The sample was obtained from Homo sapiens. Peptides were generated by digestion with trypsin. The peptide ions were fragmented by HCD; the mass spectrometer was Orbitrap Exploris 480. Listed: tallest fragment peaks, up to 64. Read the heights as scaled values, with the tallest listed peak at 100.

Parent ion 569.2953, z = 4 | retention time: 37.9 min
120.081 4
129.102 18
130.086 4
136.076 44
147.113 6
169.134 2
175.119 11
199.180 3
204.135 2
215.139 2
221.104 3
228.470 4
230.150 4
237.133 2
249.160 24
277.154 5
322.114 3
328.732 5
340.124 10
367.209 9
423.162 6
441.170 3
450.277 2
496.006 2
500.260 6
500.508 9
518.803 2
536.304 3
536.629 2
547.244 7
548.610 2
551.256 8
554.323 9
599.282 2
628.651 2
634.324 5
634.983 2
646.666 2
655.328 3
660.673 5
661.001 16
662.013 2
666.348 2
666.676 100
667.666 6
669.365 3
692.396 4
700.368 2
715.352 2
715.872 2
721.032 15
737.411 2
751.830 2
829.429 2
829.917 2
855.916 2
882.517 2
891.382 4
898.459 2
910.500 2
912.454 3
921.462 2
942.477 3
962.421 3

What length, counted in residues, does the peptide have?
The peptide has 18 residues.

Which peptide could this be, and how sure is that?
- IYPSREEYEAHQDRVLIR: confident, 99%

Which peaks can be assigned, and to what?
666.676	y16^3
136.076	Imm-Y
249.160	a2
721.032	y17^3
175.119	y1
554.323	y9^2
500.508	y16^4 isotope
500.260	y16^4
634.324	y15^3
328.732	y5^2
277.154	b2
942.477	y15-17^2
450.277	y7^2
882.517	y7-17
599.282	PSREE internal
898.459	y14-18^2
700.368	y11^2
518.803	y8^2